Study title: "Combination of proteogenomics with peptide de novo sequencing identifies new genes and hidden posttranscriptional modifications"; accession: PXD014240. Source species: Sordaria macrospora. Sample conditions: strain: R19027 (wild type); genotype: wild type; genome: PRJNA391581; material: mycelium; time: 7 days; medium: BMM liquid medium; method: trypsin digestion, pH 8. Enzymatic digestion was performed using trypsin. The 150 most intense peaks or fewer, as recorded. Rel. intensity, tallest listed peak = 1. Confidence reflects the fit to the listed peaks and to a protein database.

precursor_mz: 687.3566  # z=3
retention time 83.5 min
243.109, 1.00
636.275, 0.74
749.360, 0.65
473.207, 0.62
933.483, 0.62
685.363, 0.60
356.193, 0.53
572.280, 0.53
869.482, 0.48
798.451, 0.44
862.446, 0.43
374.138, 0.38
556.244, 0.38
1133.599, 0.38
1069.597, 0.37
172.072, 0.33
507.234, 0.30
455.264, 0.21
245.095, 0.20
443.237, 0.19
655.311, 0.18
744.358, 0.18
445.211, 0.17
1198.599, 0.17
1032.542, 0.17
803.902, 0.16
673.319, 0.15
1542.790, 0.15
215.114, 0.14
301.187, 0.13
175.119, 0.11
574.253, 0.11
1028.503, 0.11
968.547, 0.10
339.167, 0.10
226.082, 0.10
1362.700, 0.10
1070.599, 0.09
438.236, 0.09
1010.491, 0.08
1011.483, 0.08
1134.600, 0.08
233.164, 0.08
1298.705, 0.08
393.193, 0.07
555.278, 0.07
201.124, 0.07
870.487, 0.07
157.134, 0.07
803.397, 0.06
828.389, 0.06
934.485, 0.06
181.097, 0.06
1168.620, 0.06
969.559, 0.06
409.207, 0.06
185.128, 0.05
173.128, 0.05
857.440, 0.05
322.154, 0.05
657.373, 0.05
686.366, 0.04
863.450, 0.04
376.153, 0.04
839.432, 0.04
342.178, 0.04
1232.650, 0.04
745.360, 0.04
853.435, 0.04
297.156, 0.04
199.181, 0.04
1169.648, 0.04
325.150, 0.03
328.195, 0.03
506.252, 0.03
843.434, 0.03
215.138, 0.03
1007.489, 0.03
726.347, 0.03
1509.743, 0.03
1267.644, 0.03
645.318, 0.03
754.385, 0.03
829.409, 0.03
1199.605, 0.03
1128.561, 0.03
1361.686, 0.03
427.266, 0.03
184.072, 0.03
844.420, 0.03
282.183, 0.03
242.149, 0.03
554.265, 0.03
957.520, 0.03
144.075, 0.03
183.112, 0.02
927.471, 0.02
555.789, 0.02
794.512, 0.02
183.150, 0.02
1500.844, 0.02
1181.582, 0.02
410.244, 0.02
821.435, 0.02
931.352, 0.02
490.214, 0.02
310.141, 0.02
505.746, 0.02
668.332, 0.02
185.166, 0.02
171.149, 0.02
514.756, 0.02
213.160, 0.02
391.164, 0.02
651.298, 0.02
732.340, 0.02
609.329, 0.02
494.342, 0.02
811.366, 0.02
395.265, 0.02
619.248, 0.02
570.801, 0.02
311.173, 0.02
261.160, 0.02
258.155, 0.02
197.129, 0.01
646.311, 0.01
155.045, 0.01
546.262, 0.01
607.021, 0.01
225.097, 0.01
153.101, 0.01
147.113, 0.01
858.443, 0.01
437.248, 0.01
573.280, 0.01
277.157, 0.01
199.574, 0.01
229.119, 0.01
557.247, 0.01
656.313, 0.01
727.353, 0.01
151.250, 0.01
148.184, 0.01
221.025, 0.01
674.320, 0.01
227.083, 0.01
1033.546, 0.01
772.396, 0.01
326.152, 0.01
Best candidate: NGAIVPM(+15.99)EVTVALLENAM(+15.99)R
Match probability: 0.99
Modified residues: oxidation on M7 and oxidation on M18
Monoisotopic mass: 2059.0442 Da
Backbone bonds with an ion: 15 of 18
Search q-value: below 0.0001
Organism: Sordaria macrospora
Observed mass: 2059.048 Da
Marked peaks: a2 = 144.075, b2-NH3 = 155.045, internal AI-CO = 157.134, b2 = 172.072, internal VT-CO = 173.128, y1 = 175.119, internal VT-H2O = 183.112, internal AI = 185.128, internal IV-CO = 185.166, internal VP = 197.129, internal VT = 201.124, internal IV = 213.160, a3 = 215.114, b3-H2O = 225.097, b3-NH3 = 226.082, b3-NH3 isotope = 227.083, internal EV = 229.119, internal GAI = 242.149, b3 = 243.109, internal PM(+15.99) = 245.095, y2-CH4SO = 258.155, y2 = 322.154, a4 = 328.195, b4-NH3 = 339.167, b4 = 356.193, internal PM(+15.99)E = 374.138, internal M(+15.99)EV = 376.153, y3 = 393.193, a5 = 427.266, b5-H2O = 437.248, b5-NH3 = 438.236, y4-CH4SO = 443.237, b5 = 455.264, internal VPM(+15.99)E = 473.207, y4-NH3 = 490.214, y4 = 507.234, y5-CH4SO = 572.280, y5-CH4SO isotope = 573.280, internal PM(+15.99)EVT = 574.253, y5-NH3 = 619.248, y5 = 636.275, internal PM(+15.99)EVTV = 673.319, internal PM(+15.99)EVTV isotope = 674.320, y6-CH4SO = 685.363, y6-CH4SO isotope = 686.366, y6-NH3 = 732.340, y6 = 749.360, y7-CH4SO = 798.451, y14++ = 803.397, b8-NH3 = 811.366, b8 = 828.389, y7-H2O = 844.420, y7 = 862.446, y7 isotope = 863.450, y8-CH4SO = 869.482, y8-CH4SO isotope = 870.487, b9 = 927.471, y8 = 933.483, y8 isotope = 934.485, y9-CH4SO = 968.547, b10-H2O = 1010.491, b10 = 1028.503, y9 = 1032.542, y9 isotope = 1033.546, y10-CH4SO = 1069.597, y10-CH4SO isotope = 1070.599, y10 = 1133.599, y10 isotope = 1134.600, b12-NH3 = 1181.582, b12 = 1198.599, b12 isotope = 1199.605, y11 = 1232.650